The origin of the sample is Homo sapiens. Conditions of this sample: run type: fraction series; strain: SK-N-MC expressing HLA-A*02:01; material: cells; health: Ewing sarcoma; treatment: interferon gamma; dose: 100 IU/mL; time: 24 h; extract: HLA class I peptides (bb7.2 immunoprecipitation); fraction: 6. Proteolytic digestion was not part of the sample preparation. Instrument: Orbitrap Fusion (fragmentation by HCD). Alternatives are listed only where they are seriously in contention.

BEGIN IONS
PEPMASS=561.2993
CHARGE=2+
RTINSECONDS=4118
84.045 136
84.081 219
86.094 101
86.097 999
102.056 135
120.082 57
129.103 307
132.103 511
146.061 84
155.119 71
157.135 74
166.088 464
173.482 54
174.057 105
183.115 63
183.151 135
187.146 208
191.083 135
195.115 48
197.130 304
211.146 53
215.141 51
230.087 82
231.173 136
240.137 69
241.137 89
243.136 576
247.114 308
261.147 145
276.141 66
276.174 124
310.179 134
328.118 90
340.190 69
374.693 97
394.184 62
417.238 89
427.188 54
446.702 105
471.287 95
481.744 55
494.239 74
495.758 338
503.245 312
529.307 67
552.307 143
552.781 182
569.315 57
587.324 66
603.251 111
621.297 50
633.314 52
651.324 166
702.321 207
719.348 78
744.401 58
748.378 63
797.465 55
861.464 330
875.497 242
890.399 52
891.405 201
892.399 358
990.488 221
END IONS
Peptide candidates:
1. VM(+15.99)FKEPIEI - 99%
PTMs: oxidation on M2 | Molecular formula: C52H84N10O15S | Precursor error: +0.2 ppm | Cleavages seen: 6 of 8 | Protein: BTB/POZ domain-containing protein 1 (BTBD1, Q9H0C5) | Protein positions: 409-417 | Taxon: Homo sapiens | Measured neutral mass: 1120.584 Da | Stretches of unproven order: V1-M2, K4-E5
Interpreted peaks: y1 +I at 132.103; y2 +E at 261.147; y4 +PI at 471.287; y7 +FKE at 875.497; b2 +VM(+15.99) at 247.114; b3 +F at 394.184; b5 +KE at 651.324; b6 +P at 748.378; b6 2+ at 374.693; b7 +I at 861.464; b8 2+ +E at 495.758; y2-H2O at 243.136; b2-CH4SO at 183.115; b5-CH4SO at 587.324; b5-H2O at 633.314; b7-CH4SO at 797.465; p-CH4SO 2+ at 529.307; PI-CO internal at 183.151; PI internal at 211.146; FK internal at 276.174; EPI internal at 340.190; imm. E-H2O at 84.045; imm. K-NH3 at 84.081; imm. L/I at 86.097; imm. E at 102.056; imm. F at 120.082